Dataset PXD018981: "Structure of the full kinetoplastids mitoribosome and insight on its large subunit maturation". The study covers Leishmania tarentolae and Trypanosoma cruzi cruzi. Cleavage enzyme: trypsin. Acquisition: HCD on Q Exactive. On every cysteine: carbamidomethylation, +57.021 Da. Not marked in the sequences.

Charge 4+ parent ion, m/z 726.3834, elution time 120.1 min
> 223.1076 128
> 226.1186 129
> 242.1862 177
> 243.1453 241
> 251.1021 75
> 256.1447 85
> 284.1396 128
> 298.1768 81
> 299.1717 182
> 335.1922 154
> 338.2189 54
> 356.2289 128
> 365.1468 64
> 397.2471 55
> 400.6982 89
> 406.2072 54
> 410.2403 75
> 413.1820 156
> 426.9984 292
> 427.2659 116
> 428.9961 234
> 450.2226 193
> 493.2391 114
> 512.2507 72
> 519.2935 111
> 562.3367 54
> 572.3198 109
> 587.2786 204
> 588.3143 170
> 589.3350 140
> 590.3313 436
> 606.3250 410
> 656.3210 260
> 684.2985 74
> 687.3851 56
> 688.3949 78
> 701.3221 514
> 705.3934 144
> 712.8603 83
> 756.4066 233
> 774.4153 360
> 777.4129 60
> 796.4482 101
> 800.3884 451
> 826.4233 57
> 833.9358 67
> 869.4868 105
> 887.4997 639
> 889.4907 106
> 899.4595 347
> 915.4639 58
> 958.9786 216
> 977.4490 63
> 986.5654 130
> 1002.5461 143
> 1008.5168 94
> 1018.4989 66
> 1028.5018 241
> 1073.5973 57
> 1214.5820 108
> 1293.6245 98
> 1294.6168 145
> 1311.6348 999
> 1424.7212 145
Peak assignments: {"223.11": "internal SY-28", "242.19": "internal LK", "243.15": "internal NK", "251.10": "internal SY", "256.14": "internal PW-28", "284.14": "internal PW", "298.18": "internal PSL", "299.17": "b3", "335.19": "y3", "356.23": "internal NLK", "365.15": "internal SYN", "397.25": "internal PSLV", "400.70": "y7(2+)", "406.21": "internal YNK", "410.24": "b4-17", "413.18": "internal PWE", "427.27": "b4", "450.22": "y4", "493.24": "internal SYNK", "512.25": "internal PWEV", "519.29": "internal NLKY", "562.34": "a5", "572.32": "b5-18", "587.28": "y5", "590.33": "b5", "656.32": "y11(2+)", "684.30": "y6-17", "687.39": "b6", "701.32": "y6", "712.86": "y12(2+)", "756.41": "b7-18", "774.42": "b7", "796.45": "b14(2+)", "800.39": "y7", "833.94": "y14(2+)", "869.49": "b8-18", "887.50": "b8", "899.46": "y8", "915.46": "y15(2+)", "958.98": "y16(2+)", "986.57": "b9", "1002.55": "b17(2+)", "1008.52": "y17(2+)", "1028.50": "y9", "1073.60": "b10", "1214.58": "y10", "1293.62": "y11-18", "1294.62": "y11-17", "1311.63": "y11", "1424.72": "y12"}
Candidates: {"ANLKYPSLVSYNKLPWEVVNHDSTK": 0.99}
Modifications: none
Molecular formula: C133H204N34O39
Precursor mass error: +0.7 ppm
Backbone bonds with an ion: 19 of 24
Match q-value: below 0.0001
Protein match: Uncharacterized protein (LtaPh_0801200, A0A640KAH6)
Species: Leishmania tarentolae
Observed mass: 2901.504 Da